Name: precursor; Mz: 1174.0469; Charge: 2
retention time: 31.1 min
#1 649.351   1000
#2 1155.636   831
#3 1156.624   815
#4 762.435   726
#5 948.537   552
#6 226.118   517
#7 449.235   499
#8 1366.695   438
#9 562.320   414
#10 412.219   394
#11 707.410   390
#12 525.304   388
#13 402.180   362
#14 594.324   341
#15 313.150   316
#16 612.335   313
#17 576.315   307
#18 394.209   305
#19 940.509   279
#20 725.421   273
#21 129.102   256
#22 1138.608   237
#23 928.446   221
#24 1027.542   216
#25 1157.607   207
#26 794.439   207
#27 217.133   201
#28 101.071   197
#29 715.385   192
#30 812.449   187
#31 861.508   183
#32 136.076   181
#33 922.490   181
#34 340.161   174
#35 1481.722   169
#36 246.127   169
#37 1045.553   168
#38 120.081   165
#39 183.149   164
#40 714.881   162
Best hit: C[Carbamidomethyl]IQMWFDPILDNPNEEVAR (confidence 60%)
Observed mass: 2346.079 Da
Peaks accounted for: 101.071 -> imm. Q, 120.081 -> imm. F, 246.127 -> a2, 402.180 -> b3, 928.446 -> y8, 1366.695 -> y12, 1481.722 -> y13

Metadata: Cleavage enzyme: trypsin. These spectra were measured on Orbitrap Exploris 480.